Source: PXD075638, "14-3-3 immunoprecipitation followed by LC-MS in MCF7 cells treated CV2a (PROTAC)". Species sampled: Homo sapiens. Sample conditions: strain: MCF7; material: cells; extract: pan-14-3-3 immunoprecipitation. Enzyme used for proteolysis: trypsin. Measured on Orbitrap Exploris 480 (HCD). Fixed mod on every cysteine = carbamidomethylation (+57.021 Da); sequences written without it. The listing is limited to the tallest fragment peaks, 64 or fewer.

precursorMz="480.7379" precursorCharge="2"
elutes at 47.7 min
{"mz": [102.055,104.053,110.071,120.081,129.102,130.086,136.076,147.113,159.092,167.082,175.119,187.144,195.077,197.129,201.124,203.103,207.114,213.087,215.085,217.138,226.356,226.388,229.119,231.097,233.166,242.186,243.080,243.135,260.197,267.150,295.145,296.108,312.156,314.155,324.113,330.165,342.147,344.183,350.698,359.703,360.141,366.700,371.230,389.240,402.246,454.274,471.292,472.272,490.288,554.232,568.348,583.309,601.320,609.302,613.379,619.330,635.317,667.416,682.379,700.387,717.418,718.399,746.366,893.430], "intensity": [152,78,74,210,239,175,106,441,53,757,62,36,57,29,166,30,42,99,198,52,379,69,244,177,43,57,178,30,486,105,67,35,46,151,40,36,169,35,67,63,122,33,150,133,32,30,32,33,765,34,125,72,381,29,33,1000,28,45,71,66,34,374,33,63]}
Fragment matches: {"y1": 147.113, "y2": 260.197, "y3": 389.240, "y4": 490.288, "y5": 619.330, "y6": 718.399, "y6²⁺": 359.703, "b2": 243.080, "b3": 342.147, "y1-H2O": 129.102, "y1-NH3": 130.086, "y2-H2O": 242.186, "y3-H2O": 371.230, "y5-H2O": 601.320, "y6-H2O": 700.387, "y6-H2O²⁺": 350.698, "b5-H2O": 554.232, "a2": 215.085, "a3": 314.155, "int(VE-CO)": 201.124, "int(ET-CO)": 203.103, "int(ET-H2O)": 213.087, "int(VE)": 229.119, "int(ET)": 231.097, "int(EL)": 243.135, "int(VET-H2O)": 312.156, "int(VET)": 330.165, "int(TEL)": 344.183, "int(ETE)": 360.141, "E immonium": 102.055, "M immonium": 104.053}
Call: [Gln->pyro-Glu]-QMVETELK, probability 0.99
Chemical formula: C41H69N9O15S | Theoretical neutral mass: 959.4634 Da | Mass error: -2.2 ppm | Explained intensity: 69% | Backbone bonds with an ion: 6 of 7 | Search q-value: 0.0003 | From protein: 14-3-3 protein epsilon (YWHAE, P62258) | Order not fixed by the main ion series: Q1-M2